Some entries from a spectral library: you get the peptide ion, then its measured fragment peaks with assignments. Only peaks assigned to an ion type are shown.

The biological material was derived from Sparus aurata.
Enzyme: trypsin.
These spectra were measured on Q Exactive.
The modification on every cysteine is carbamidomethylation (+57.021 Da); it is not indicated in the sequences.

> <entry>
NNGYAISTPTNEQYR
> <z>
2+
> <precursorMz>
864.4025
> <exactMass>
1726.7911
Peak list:
m=136.07;h=54 (immonium Y),
m=175.12;h=18 (y1),
m=212.07;h=11 (b2-NH3),
m=229.09;h=40 (b2),
m=244.09;h=8 (int. NE),
m=258.11;h=6 (int. EQ),
m=269.09;h=8 (b3-NH3),
m=286.11;h=33 (b3),
m=449.18;h=10 (b4),
m=466.24;h=7 (y3),
m=503.18;h=13 (b5-NH3),
m=520.21;h=13 (b5),
m=890.40;h=6 (y7-NH3),
m=907.42;h=69 (y7),
m=1008.47;h=25 (y8),
m=1095.50;h=100 (y9),
m=1208.59;h=45 (y10),
m=1279.62;h=47 (y11),
m=1442.68;h=9 (y12)
Conf.: 99%